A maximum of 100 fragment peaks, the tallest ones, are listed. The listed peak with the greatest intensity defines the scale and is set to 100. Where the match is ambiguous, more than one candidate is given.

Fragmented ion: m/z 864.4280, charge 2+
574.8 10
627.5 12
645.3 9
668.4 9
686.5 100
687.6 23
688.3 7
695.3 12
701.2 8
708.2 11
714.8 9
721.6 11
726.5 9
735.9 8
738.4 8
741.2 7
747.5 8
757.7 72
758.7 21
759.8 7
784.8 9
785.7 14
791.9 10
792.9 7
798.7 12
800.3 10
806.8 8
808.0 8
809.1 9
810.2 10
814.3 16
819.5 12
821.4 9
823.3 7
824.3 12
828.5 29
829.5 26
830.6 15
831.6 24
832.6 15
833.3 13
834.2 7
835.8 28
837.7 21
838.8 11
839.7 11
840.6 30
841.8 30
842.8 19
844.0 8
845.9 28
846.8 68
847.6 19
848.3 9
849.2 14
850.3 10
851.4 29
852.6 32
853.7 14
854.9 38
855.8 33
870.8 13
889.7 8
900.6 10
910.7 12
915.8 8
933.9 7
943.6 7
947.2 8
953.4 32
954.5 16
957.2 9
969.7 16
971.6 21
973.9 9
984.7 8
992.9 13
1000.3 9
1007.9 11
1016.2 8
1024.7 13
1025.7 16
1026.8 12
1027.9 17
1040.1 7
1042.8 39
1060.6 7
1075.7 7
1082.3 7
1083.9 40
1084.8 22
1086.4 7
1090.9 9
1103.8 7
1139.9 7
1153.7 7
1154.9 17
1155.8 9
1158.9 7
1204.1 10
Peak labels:
686.5,y6
757.7,y7 +A
870.8,y8 +I
969.7,y9 +V
1083.9,y11 +GG
1154.9,y12 +A
645.3,b7
971.6,b11
1042.8,b12 +A
1139.9,b13 +P
627.5,b7-H2O
840.6,b10-H2O
1024.7,b12-H2O
1025.7,b12-NH3
943.6,a11
687.6,y6 iso1
758.7,y7 iso1
1084.8,y11 iso1
1155.8,y12 iso1
Candidates:
  EEGSGNAGGVIAPAEIEK (0.99)
Order not shown by the fragments: E1-N6, A14-K18

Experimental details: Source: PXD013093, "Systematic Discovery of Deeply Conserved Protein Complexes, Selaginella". The sample was taken from Selaginella moellendorffii. Conditions of this sample: run type: fraction series; material: green tissue; extract: native protein extract, size exclusion chromatography; fraction: SEC fraction 05. Protease: trypsin. Tandem mass spectra were obtained on Orbitrap Fusion Lumos. Fragments were measured at unit resolution, so match them within 0.5 m/z.